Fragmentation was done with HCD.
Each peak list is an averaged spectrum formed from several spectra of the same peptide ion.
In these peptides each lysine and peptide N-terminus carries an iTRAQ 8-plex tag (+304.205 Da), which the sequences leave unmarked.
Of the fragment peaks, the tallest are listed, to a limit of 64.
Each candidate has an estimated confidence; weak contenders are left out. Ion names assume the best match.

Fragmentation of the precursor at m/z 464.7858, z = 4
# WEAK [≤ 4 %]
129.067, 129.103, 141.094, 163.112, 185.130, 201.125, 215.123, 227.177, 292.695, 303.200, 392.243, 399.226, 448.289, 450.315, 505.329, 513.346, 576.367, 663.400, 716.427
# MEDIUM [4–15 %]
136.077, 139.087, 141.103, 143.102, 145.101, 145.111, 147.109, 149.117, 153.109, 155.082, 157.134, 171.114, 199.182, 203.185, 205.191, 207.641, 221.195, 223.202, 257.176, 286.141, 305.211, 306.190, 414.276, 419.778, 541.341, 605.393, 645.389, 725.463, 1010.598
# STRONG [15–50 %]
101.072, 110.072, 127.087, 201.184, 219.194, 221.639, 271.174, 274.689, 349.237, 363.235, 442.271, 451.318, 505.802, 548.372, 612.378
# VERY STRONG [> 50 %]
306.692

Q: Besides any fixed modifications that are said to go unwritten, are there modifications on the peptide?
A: No.

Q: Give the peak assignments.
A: 101.072 [imm. Q] | 110.072 [imm. H] | 127.087 [internal GP-28] | 155.082 [internal GP] | 157.134 [internal AI-28] | 171.114 [internal VA] | 185.130 [internal AI] | 199.182 [internal IL-28] | 221.639 [b1^2] | 227.177 [internal IL] | 271.174 [b2^2] | 274.689 [y2^2] | 286.141 [internal LGD] | 303.200 [y3^2] | 305.211 [whole tag] | 306.692 [b3^2] | 363.235 [b4^2] | 399.226 [internal ILGD] | 414.276 [a1] | 419.778 [b5^2] | 442.271 [b1] | 448.289 [b6^2] | 451.318 [y1] | 505.802 [b7^2] | 513.346 [a2] | 541.341 [b2] | 548.372 [y2] | 605.393 [y3] | 612.378 [b3] | 716.427 [y4-17] | 725.463 [b4] | 1010.598 [b7]

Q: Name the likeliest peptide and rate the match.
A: HVAILGDLQGPK (confident, 99%)